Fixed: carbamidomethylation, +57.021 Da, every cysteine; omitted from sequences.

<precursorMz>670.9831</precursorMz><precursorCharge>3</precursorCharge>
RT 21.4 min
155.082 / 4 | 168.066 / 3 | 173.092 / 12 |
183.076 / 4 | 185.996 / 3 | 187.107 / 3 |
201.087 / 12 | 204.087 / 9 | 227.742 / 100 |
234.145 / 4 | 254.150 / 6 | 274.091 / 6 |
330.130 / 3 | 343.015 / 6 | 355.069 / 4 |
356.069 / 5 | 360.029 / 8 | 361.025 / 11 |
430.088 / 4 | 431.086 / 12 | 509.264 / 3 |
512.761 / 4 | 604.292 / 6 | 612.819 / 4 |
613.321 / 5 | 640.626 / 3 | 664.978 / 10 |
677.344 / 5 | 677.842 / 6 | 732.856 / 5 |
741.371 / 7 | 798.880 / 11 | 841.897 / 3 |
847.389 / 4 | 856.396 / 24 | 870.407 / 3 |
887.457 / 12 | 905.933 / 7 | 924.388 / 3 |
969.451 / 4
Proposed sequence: EAVDDQESLHPSNQQVSK
Conf.: near certain
Elemental formula: C82H131N25O34
Error: -0.8 ppm
Intensity explained: 41%
Bond coverage: 9 of 17
Neutral mass: 2009.927 Da
Peak labels: 856.396 -> y15++ | 201.087 -> b2 | 173.092 -> a2 | 887.457 -> y8 | 798.880 -> y14++ | 664.978 -> parent-H2O+++ | 741.371 -> y13++ | 905.933 -> y16++ | 604.292 -> y16+++ | 677.842 -> y12++ isotope | 677.344 -> y12++ | 732.856 -> y13-NH3++ | 613.321 -> y11++ isotope | 183.076 -> b2-H2O | 847.389 -> y15-H2O++ | 234.145 -> y2 | 612.819 -> y11++ | 512.761 -> y9++ | 330.130 -> internal VDD

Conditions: The protease used was trypsin. Acquired with HCD fragmentation.